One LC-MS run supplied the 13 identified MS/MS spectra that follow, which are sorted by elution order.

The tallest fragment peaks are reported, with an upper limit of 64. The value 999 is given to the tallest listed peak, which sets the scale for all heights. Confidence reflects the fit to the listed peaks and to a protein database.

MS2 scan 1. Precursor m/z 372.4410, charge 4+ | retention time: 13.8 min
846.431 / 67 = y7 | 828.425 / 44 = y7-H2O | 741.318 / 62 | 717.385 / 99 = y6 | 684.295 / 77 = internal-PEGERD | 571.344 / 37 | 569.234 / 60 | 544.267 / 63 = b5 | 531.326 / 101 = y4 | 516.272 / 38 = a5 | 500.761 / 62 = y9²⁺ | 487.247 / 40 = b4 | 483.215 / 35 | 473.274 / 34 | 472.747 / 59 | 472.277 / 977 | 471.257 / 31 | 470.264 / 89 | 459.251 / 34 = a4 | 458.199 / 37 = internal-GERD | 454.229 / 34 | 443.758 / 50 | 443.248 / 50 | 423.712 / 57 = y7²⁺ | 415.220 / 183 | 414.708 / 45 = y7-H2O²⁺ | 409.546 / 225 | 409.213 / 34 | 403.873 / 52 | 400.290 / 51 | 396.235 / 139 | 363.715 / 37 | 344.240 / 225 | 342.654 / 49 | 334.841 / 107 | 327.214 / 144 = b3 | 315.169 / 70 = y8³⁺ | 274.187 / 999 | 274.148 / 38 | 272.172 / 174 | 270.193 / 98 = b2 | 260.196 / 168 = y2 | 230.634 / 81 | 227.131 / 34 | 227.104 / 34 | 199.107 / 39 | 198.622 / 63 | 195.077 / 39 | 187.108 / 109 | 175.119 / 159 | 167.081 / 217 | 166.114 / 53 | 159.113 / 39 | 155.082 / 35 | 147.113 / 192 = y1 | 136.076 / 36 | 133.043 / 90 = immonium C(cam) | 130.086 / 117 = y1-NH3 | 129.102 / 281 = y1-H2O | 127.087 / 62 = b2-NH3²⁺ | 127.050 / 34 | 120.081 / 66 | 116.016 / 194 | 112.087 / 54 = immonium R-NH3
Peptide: RLGC[+57.0215]GPEGERDIK
Est. probability: 99%
Share of listed intensity explained: 29% | Bond coverage: 9 of 12 | Order not shown by the fragments: R1-L2, G8-E9, R10-D11

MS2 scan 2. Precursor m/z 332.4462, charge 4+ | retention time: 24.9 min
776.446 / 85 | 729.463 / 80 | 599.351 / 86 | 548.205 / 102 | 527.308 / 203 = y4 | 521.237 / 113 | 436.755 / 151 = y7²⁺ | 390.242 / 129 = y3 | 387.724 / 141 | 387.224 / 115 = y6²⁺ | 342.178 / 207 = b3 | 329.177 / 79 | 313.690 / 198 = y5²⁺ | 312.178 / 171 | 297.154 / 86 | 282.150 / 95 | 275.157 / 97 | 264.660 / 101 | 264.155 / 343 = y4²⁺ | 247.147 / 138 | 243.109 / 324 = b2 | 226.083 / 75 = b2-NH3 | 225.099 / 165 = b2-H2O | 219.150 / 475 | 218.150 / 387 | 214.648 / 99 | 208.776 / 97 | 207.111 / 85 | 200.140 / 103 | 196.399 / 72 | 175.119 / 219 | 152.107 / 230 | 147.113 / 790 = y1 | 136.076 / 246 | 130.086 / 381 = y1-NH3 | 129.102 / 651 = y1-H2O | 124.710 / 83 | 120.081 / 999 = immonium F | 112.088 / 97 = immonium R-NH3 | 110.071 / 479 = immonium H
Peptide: NQVLVFVHSRK
Est. probability: 99%
Share of listed intensity explained: 60% | Bond coverage: 8 of 10 | Order not shown by the fragments: N1-Q2, S9-R10

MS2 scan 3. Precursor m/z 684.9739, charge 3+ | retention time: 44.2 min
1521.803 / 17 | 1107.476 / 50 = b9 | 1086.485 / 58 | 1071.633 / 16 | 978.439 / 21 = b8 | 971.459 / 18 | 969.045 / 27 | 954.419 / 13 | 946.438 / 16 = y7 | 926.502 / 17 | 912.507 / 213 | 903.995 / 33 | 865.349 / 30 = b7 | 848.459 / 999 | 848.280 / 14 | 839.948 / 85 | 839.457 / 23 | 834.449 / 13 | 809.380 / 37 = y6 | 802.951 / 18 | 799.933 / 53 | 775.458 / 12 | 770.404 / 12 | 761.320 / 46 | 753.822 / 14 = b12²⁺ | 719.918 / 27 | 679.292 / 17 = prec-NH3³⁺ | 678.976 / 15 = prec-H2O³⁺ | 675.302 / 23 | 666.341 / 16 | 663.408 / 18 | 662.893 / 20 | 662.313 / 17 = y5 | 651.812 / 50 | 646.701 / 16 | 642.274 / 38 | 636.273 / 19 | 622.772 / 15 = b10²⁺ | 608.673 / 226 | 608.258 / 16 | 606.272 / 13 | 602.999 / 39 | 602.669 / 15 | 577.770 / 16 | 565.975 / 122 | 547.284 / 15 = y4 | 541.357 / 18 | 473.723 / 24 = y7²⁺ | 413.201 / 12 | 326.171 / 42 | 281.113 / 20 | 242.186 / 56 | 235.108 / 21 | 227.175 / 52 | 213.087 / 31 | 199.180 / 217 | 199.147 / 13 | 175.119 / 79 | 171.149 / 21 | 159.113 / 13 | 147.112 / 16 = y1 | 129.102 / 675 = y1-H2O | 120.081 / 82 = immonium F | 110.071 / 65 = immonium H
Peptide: [+42.0106]-SFGRDMELEHFDERDK
Est. probability: 90%
Share of listed intensity explained: 27% | Bond coverage: 7 of 15 | Order not shown by the fragments: S1-E7, E13-D15

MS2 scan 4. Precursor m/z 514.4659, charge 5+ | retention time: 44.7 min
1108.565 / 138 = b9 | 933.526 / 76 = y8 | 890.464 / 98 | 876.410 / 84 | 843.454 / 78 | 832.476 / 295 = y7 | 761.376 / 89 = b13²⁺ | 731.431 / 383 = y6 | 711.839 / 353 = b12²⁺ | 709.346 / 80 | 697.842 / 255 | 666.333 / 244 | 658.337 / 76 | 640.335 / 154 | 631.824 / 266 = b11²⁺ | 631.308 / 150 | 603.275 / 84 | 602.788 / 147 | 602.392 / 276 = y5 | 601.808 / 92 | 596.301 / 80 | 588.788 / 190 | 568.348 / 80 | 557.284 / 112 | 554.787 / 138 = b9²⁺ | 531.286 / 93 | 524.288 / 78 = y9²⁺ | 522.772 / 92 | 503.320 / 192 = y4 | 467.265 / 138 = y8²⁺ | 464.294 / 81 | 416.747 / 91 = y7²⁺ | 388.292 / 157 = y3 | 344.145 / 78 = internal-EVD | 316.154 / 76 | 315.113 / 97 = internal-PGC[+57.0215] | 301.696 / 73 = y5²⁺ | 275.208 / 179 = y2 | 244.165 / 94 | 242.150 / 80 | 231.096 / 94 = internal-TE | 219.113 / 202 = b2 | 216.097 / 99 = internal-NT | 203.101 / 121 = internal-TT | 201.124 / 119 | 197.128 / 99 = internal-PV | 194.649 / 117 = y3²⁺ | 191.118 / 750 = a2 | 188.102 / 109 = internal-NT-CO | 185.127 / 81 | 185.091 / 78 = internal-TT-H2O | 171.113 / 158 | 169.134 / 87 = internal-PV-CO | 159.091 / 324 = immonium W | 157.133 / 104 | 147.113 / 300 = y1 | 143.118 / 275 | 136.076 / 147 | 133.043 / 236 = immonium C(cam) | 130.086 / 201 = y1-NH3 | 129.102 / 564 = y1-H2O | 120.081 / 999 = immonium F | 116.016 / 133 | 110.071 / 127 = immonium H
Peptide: AFWDVHRPVPGC[+57.0215]VNTTEVDIKK
Est. probability: 99%
Share of listed intensity explained: 68% | Bond coverage: 13 of 21 | Order not shown by the fragments: A1-F2, W3-V9, P10-G11

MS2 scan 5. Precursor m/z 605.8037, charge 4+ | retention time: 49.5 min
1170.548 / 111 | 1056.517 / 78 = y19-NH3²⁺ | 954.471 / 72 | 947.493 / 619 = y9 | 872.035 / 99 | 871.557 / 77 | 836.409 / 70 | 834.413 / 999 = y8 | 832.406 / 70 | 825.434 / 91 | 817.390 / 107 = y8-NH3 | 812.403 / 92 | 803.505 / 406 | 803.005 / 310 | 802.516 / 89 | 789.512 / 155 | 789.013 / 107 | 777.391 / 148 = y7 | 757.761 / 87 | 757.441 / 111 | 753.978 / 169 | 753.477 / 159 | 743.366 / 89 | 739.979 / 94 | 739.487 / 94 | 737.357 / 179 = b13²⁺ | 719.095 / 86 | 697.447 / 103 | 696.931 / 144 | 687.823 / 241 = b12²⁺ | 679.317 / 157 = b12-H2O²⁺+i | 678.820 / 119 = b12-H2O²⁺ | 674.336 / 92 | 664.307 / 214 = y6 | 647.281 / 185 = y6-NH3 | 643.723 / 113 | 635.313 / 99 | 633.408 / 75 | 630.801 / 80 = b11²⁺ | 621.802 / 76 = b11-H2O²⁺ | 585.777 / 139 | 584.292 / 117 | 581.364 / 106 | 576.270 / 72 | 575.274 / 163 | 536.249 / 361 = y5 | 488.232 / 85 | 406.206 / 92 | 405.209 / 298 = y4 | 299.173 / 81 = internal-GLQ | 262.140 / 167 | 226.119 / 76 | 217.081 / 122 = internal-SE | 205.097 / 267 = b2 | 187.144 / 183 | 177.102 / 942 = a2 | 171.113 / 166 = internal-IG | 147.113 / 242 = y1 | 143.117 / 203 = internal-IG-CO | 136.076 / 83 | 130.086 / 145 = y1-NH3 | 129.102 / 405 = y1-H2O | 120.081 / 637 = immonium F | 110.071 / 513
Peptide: GFSEEQLRQGQNVIGLQMGSNK
Est. probability: 90%
Share of listed intensity explained: 58% | Bond coverage: 10 of 21 | Order not shown by the fragments: G1-F2, S3-Q11, G19-N21

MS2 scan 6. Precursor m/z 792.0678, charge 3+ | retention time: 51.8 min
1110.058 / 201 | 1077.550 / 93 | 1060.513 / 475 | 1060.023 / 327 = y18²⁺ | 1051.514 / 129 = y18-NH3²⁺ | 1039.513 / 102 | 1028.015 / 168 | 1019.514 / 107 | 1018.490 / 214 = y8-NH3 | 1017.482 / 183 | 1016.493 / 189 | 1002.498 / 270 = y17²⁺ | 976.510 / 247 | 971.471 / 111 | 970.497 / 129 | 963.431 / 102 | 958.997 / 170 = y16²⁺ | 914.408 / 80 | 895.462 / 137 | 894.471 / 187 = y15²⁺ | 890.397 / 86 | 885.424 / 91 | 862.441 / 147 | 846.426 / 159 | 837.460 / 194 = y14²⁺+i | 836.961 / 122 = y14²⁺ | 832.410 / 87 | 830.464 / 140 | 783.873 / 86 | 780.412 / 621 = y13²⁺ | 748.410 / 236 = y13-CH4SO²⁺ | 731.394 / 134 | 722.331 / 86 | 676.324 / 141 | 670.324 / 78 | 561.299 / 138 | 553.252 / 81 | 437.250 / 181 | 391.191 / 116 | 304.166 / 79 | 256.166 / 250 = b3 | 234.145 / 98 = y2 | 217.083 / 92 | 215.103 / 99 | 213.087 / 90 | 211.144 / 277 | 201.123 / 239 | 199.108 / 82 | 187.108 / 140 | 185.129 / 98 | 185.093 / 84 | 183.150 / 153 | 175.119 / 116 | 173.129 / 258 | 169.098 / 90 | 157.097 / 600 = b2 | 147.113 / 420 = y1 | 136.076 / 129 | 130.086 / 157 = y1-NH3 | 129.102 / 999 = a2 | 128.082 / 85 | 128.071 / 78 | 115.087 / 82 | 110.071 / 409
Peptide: GVVDSEDLPLNISREM[+15.9949]LQQSK
Est. probability: 90%
Share of listed intensity explained: 42% | Bond coverage: 9 of 20 | Order not shown by the fragments: G1-V2, P9-Q19

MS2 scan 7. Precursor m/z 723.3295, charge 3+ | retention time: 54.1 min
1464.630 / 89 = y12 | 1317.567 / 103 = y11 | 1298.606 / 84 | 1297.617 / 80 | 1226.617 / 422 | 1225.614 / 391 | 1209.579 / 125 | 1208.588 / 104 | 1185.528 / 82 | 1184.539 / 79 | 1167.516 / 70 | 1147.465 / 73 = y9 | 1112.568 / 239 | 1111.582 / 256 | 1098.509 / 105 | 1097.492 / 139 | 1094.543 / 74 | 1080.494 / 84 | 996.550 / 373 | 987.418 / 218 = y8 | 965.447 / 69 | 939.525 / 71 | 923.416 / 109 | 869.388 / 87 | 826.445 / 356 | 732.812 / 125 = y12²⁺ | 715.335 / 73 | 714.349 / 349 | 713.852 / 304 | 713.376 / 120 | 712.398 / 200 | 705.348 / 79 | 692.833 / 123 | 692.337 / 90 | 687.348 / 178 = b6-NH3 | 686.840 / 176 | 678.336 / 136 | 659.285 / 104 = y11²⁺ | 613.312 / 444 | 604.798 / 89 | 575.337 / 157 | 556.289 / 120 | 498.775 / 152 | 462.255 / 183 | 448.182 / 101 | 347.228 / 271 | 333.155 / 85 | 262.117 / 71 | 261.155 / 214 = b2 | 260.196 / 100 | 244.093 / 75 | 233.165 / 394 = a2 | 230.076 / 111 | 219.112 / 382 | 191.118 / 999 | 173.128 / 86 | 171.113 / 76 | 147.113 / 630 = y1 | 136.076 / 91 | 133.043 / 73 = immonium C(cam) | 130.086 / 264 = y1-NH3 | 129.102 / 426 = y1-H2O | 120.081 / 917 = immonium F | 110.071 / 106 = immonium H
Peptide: FIQDSIFGLC[+57.0215]PHM[+15.9949]TEDNK
Est. probability: 90%
Share of listed intensity explained: 31% | Bond coverage: 6 of 17 | Protein match: Protein disulfide-isomerase A3 (Pdia3, P27773) | Protein positions: 235-252 | Order not shown by the fragments: F1-I2, Q3-I6, G8-L9, P11-N17

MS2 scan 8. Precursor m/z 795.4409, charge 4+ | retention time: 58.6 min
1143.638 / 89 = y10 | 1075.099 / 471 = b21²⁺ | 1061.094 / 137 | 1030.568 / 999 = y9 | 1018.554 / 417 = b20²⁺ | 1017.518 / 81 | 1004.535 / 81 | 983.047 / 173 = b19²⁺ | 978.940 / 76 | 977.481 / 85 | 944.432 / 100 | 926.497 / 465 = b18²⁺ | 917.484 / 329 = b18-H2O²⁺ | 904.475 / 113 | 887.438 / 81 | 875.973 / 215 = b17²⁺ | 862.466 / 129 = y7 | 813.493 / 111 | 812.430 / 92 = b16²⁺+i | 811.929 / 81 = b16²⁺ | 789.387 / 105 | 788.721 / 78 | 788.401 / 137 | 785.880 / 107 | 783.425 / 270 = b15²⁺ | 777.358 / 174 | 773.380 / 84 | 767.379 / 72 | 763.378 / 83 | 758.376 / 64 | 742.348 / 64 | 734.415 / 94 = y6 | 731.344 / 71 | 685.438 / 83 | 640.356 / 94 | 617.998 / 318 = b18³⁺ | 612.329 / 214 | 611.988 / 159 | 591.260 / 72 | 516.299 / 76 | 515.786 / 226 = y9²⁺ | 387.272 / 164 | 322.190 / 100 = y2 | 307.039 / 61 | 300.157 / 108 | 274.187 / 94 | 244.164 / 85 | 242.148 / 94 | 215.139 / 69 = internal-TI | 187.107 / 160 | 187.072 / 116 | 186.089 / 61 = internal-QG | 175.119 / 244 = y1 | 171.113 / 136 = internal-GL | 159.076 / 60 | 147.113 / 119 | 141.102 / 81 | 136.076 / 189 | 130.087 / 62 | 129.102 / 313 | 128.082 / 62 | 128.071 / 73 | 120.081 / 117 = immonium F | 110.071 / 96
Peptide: IRQTVNRGPGLGSTQGQTIALPAQGLIEFR
Est. probability: 90%
Share of listed intensity explained: 53% | Bond coverage: 11 of 29 | Order not shown by the fragments: I1-Q15, P22-A23, G25-E28

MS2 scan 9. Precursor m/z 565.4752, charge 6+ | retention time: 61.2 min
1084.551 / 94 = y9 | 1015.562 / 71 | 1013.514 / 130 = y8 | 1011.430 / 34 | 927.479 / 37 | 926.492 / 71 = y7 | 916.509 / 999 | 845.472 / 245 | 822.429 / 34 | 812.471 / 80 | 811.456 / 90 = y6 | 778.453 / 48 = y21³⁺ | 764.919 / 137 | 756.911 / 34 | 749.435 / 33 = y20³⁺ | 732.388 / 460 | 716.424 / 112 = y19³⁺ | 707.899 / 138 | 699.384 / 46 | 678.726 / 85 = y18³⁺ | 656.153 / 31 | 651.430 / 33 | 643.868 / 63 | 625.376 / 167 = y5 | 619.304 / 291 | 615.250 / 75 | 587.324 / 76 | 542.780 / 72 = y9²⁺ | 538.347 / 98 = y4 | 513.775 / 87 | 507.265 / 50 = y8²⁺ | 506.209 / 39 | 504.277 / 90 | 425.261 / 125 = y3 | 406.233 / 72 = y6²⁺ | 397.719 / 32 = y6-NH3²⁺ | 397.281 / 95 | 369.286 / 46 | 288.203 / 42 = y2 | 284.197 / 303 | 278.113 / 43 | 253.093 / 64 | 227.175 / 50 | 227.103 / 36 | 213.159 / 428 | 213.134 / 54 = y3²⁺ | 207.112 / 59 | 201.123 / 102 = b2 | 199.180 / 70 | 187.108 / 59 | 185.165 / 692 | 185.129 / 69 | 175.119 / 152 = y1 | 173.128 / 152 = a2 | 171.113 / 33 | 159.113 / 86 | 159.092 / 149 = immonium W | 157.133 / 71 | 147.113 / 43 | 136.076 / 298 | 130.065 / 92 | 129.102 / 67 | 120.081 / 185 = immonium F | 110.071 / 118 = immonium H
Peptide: LSFQHDPETSVLILRKPGVSVASDWSIHLR
Est. probability: 90%
Share of listed intensity explained: 28% | Bond coverage: 14 of 29 | Protein match: Neutral alpha-glucosidase AB (Ganab, Q8BHN3) | Protein positions: 915-944 | Order not shown by the fragments: L1-S2, F3-T9, I13-V21

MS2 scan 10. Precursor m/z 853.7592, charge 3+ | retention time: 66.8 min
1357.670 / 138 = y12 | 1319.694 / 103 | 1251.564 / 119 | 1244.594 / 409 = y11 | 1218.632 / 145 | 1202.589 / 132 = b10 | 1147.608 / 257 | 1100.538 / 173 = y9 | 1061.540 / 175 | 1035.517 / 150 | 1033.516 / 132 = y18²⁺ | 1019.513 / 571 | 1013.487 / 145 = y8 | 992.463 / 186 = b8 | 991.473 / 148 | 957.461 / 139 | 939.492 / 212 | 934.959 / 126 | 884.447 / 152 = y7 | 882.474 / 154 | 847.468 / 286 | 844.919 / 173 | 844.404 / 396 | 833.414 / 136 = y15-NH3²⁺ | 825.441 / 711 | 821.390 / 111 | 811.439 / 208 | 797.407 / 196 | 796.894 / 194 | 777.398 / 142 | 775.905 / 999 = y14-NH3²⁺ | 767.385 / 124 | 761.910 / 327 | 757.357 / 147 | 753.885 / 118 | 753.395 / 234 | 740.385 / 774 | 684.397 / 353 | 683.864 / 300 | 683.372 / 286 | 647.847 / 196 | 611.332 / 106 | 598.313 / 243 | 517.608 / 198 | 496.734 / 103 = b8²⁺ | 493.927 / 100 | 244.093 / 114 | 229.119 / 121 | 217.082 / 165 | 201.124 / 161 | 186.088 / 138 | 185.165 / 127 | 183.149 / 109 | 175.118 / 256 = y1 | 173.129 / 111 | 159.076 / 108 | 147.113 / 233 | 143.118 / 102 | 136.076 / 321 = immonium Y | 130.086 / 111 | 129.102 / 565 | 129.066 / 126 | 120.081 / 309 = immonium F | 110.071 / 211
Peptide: YMQAVRQDPLLGSSETFNSFLR
Est. probability: 90%
Share of listed intensity explained: 25% | Bond coverage: 8 of 21 | Order not shown by the fragments: Y1-A4, V5-D8, P9-L10, G12-S13, T16-L21

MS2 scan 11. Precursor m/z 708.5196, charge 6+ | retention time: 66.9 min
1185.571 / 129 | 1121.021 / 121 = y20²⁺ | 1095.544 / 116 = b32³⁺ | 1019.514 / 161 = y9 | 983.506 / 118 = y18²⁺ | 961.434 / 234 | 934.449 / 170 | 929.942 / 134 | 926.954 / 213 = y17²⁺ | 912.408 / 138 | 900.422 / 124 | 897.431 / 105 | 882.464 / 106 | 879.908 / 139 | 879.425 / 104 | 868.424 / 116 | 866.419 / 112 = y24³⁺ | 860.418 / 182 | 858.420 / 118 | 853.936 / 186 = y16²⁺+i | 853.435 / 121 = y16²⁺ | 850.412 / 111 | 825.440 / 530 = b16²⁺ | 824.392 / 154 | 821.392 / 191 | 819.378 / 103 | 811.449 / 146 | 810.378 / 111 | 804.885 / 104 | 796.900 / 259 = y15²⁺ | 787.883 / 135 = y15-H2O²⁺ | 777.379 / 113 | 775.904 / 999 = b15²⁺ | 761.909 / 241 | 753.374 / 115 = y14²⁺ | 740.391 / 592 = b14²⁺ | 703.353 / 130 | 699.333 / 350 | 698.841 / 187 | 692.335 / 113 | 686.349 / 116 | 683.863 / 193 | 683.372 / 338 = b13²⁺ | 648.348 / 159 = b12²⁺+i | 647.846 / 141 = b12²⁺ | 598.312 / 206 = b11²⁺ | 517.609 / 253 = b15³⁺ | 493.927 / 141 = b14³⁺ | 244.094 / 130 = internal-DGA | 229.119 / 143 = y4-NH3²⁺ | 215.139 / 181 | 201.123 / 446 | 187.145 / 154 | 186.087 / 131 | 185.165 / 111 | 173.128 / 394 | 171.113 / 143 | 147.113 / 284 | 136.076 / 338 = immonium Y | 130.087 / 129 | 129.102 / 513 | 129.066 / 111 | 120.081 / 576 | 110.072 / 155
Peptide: KPRPTRAEGSDVANAVLDGADC[+57.0215]IM[+15.9949]LSGETAKGDYPLEAVR
Est. probability: 90%
Share of listed intensity explained: 43% | Bond coverage: 14 of 39 | Order not shown by the fragments: K1-D11, L17-A20, D21-C22, G27-K31, D33-R40

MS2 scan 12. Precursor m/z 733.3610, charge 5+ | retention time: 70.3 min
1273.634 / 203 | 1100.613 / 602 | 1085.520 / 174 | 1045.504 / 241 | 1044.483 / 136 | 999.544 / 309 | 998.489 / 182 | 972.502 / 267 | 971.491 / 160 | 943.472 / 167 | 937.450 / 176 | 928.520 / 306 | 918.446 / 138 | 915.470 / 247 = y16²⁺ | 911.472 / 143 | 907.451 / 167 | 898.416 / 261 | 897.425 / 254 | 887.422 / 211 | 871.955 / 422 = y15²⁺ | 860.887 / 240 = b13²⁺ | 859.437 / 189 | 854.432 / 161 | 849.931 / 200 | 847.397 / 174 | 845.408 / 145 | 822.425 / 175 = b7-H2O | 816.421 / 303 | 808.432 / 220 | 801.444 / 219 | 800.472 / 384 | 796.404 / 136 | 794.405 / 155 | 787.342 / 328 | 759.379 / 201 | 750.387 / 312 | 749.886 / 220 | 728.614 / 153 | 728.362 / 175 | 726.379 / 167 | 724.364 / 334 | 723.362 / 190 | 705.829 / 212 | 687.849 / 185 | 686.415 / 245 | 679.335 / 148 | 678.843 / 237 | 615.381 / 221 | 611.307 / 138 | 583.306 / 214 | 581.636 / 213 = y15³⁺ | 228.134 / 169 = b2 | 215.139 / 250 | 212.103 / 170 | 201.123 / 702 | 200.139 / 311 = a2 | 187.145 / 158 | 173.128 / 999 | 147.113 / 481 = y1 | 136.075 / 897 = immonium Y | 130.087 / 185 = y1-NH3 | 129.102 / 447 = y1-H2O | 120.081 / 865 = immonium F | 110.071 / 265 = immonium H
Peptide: NIQDNRVHC[+57.0215]C[+57.0215]LYFISPFGHGLRPLDVEFMK
Est. probability: 90%
Share of listed intensity explained: 28% | Bond coverage: 5 of 29 | Order not shown by the fragments: N1-I2, Q3-F13, P16-M29
Apparently also in the isolation window: SLEDALNRTSSVTLQTITAQNAAVQAVK, charge 4, m/z 733.15; its peaks: 201.123 -> b2, 615.381 -> y6, 686.415 -> y7, 928.520 -> y9, 1273.634 -> b12

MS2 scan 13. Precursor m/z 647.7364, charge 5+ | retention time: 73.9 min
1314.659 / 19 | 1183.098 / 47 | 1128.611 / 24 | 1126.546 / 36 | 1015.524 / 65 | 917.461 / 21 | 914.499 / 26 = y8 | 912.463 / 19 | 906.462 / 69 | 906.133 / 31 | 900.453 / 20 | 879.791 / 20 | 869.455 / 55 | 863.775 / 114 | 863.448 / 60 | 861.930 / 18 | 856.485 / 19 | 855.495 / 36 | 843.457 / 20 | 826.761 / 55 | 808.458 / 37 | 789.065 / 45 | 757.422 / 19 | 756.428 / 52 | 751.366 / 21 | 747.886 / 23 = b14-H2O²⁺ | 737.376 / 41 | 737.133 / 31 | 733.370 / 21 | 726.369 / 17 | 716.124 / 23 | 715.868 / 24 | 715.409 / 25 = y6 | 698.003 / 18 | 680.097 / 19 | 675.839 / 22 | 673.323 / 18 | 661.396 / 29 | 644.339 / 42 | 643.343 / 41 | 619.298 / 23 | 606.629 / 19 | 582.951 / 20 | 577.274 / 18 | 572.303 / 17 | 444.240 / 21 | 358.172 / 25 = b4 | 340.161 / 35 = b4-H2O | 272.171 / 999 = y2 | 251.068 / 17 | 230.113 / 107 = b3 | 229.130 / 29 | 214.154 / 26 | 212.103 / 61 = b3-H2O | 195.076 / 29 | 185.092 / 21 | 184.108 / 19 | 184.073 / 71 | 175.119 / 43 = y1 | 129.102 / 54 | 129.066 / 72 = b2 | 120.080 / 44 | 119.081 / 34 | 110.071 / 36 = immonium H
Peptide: GATQQILDEAERSLHDALC[+57.0215]VLAQTVKDPR
Est. probability: 90%
Share of listed intensity explained: 46% | Bond coverage: 7 of 28 | Protein match: T-complex protein 1 subunit beta (Cct2, P80314) | Protein positions: 377-405 | Order not shown by the fragments: G1-A2, Q5-L21, A22-Q23, T24-D27

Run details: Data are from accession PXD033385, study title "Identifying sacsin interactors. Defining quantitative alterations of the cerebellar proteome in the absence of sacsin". The study covers Homo sapiens and Mus musculus. Sample conditions: strain: C57BL/6; material: cerebellum; genotype: Sacs knockout; extract: whole tissue lysate (8 M urea); method: Orbitrap Exploris 480. The protein sample was treated with trypsin for digestion. MS/MS fragmentation: HCD.